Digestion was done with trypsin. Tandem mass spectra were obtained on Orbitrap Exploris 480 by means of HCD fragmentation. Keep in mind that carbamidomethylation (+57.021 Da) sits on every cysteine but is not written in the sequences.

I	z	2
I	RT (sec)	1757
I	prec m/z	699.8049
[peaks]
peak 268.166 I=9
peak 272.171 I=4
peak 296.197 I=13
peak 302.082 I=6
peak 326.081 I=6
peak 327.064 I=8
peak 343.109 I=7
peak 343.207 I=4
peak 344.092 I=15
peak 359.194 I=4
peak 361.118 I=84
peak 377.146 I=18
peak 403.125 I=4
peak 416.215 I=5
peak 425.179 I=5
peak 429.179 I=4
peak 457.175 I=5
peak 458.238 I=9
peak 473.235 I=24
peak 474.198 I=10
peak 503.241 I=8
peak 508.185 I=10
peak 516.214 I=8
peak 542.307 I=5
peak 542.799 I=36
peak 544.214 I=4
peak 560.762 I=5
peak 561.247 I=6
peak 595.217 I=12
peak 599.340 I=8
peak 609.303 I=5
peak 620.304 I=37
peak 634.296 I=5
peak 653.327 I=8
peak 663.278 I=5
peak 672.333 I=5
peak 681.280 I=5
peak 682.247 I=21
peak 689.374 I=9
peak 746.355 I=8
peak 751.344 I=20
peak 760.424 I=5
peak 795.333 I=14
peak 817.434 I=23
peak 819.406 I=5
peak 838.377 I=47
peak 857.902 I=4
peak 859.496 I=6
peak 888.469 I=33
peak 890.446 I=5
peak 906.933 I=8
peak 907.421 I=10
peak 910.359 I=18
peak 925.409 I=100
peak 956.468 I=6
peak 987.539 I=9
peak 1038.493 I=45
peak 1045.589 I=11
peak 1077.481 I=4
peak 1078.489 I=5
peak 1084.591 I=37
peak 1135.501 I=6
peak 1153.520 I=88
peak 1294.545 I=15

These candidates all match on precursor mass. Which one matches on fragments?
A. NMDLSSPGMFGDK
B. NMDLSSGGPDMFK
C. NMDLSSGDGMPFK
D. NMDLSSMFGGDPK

Candidate D. Matched b and y ions: 7 for A, 7 for B, 7 for C and 11 for D.

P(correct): 0.99
Assignments: y(9)+ at 925.409; y(11)+ at 1153.520; b(3)+ at 361.118; y(8)+ at 838.377; y(10)+ at 1038.493; y(6)+ at 620.304; y(5)+ at 473.235; y(7)+ at 751.344; int. FGGD at 377.146; b(3)-NH3+ at 344.092; b(4)+ at 474.198; b(3)-H2O+ at 343.109; y(11)-H2O+ at 1135.501; y(4)+ at 416.215; b(4)-NH3+ at 457.175; y(3)+ at 359.194
Probably co-isolated: VTLPVAGAFAQAPR (2+), giving y(2)+ at 272.171; y(3)+ at 343.207; y(5)+ at 542.307; y(6)+ at 689.374; y(8)+ at 817.434; y(9)+ at 888.469; y(10)+ at 987.539; y(11)+ at 1084.591